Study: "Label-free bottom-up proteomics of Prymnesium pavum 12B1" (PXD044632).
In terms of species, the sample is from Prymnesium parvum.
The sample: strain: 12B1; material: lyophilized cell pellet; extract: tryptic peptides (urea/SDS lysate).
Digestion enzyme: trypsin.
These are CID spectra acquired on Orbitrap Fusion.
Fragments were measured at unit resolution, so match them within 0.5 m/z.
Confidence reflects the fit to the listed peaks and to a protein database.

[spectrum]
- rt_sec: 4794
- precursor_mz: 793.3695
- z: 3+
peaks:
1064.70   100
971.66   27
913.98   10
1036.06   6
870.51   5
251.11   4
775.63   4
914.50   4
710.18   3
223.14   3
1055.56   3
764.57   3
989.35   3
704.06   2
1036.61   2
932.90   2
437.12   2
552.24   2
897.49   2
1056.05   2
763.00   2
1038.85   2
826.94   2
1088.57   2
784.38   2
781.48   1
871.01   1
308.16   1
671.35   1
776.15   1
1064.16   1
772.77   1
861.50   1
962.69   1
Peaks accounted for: 870.51 [y15^2], 913.98 [y16^2 +S], 971.66 [y17^2 +D], 1036.06 [y18^2 +E], 1064.70 [y19^2 +G], 710.18 [y19^3], 764.57 [y20^3 +Y], 251.11 [b2 +SY], 437.12 [b4 +GE], 552.24 [b5 +D], 1055.56 [y19-H2O^2], 223.14 [a2]
Best candidate: SYGEDSSQEYFATDKPLLAEK (90%)
Mods: none | Chemical formula: C105H156N24O39 | Error: -4.0 ppm | Backbone bonds with an ion: 6 of 20 | Precursor neutral mass: 2377.087 Da | Order taken from the database: S7-K21